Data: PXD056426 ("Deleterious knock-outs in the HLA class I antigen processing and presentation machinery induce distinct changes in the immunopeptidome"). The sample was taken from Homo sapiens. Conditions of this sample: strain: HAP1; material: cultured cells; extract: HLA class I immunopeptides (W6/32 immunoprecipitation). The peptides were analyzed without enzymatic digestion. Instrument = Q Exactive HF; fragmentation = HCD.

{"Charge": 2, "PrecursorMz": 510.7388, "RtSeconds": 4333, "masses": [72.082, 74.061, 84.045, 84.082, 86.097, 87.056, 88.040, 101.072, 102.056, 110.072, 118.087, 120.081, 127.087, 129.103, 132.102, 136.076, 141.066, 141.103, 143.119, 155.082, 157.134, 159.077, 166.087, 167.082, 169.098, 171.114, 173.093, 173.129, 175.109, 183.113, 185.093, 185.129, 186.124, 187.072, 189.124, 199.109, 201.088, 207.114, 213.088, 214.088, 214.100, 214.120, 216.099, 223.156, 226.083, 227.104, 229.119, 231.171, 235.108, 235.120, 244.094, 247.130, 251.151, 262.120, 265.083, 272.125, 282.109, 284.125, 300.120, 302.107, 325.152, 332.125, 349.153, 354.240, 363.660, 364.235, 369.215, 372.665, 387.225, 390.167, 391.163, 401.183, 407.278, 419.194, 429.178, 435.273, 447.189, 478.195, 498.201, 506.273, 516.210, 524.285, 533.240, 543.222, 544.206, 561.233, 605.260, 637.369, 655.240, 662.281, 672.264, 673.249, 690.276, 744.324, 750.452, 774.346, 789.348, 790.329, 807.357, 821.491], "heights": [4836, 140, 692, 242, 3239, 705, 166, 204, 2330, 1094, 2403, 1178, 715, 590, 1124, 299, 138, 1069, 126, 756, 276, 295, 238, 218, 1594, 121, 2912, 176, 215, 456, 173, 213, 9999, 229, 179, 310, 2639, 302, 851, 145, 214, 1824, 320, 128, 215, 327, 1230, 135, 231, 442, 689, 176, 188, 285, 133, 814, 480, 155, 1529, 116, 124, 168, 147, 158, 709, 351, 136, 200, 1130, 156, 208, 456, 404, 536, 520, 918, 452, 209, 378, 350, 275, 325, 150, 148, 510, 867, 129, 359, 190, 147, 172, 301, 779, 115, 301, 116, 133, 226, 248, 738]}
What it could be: {"NVPDSFNEV": 0.75}
Identified fragments: 186.124 [a2], 72.082 [immonium V], 118.087 [y1], 102.056 [immonium E], 214.120 [b2], 300.120 [PDS internal], 229.119 [y2-18], 120.081 [immonium F], 561.233 [PDSFN internal], 690.276 [PDSFNE internal], 87.056 [a1], 84.045 [immonium E-18], 282.109 [PDS-18 internal], 447.189 [PDSF internal], 807.357 [y7], 790.329 [y7-17], 478.195 [SFNE internal], 391.163 [FNE internal], 247.130 [y2], 88.040 [immonium D], 349.153 [SFN internal], 789.348 [y7-18], 774.346 [b7]
Likely interfering peptide: AEALIHPTGL, 2+, precursor 511.29. Ions: 132.102 [y1], 189.124 [y2], 201.088 [b2], 272.125 [b3], 387.225 [y4], 524.285 [y5], 637.369 [y6], 750.452 [y7], 821.491 [y8]